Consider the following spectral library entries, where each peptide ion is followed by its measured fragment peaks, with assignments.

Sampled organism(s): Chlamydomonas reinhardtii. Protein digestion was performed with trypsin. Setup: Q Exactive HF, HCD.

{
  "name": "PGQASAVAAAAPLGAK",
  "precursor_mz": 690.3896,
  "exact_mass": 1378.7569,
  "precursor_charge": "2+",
  "peaks": [[97.376, 16], [101.071, 68, "imm(Q)"], [110.071, 20], [112.087, 13], [115.087, 11], [129.103, 52, "y1-H2O"], [130.086, 16, "y1-NH3"], [136.076, 18], [139.086, 9], [143.082, 10], [147.113, 36, "y1"], [155.081, 30, "b2"], [158.092, 23], [169.061, 15], [169.097, 13], [172.108, 38], [175.119, 88], [183.149, 23], [186.087, 19], [200.103, 12], [211.144, 10], [214.118, 15, "internal-AAA"], [215.139, 10], [217.080, 9], [218.150, 10, "y2"], [226.117, 9], [228.134, 15], [240.097, 10], [240.135, 9, "internal-AAP"], [255.145, 24, "a3"], [257.125, 12, "internal-GQA"], [268.165, 40, "internal-PLG"], [271.177, 15], [275.172, 45, "y3"], [283.140, 97, "b3"], [285.154, 10, "internal-AAAA"], [288.203, 73], [309.155, 12], [339.204, 35, "internal-APLG"], [354.179, 31, "b4"], [367.122, 15], [385.135, 20], [388.252, 10, "y4"], [400.217, 11], [411.222, 9], [423.195, 16, "b5-H2O"], [452.216, 10], [481.276, 9], [485.309, 100, "y5"], [494.238, 13, "b6-H2O"], [556.344, 19, "y6"], [557.339, 10], [561.300, 31], [588.211, 14], [611.310, 9, "b7"], [613.327, 10], [627.380, 18, "y7"], [672.329, 41], [673.322, 33], [698.417, 15, "y8"], [744.484, 9], [769.453, 25, "y9"], [868.524, 14, "y10"], [1407.051, 9]]
}
Posterior probability: 0.99